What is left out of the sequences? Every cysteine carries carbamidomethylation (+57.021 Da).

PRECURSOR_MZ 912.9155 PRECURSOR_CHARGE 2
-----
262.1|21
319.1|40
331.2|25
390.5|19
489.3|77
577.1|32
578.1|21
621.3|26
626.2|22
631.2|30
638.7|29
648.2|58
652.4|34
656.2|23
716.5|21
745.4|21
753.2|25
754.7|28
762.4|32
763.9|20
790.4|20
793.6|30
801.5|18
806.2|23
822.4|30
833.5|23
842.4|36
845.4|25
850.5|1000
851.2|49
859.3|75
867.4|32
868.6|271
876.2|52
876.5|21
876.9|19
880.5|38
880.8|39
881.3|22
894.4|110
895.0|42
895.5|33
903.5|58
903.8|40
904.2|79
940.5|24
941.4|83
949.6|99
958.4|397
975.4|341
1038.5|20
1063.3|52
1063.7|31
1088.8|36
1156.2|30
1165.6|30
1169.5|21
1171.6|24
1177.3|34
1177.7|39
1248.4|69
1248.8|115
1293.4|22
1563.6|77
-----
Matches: {"NM[Oxidation]EWANNVPTYQVSR": "almost certain, 98%"}
PTMs: oxidation on M2; Theoretical neutral mass: 1823.8261 Da; Precursor error: -5.3 ppm; Explained intensity: 57%; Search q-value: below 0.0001; From protein: Dihydrolipoamide acetyltransferase component of pyruvate dehydrogenase complex (AB1Y20_011740, A0AB34II98); Residues: 422-436; Protein's organism: Prymnesium parvum; Precursor neutral mass: 1823.816 Da; Stretches of unproven order: N1-W4, Q12-R15
Ions assigned: 489.3: y4 | 577.1: b4 | 631.2: b5-NH3 | 648.2: b5 | 652.4: y5 | 745.4: b6-NH3 | 753.2: y6 | 762.4: b6 | 833.5: y7-NH3 | 850.5: y7 | 859.3: b7-NH3 | 876.2: b7 | 949.6: y8 | 958.4: b8-NH3 | 975.4: b8 | 1063.7: y9 | 1177.7: y10 | 1248.8: y11

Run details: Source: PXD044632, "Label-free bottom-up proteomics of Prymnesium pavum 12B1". The sample under study is from Prymnesium parvum. The sample: strain: 12B1; material: lyophilized cell pellet; extract: tryptic peptides (urea/SDS lysate). Proteins were cut into peptides with trypsin. Fragmentation by CID; spectra measured on Orbitrap Fusion. Fragments were measured at unit resolution, so match them within 0.5 m/z.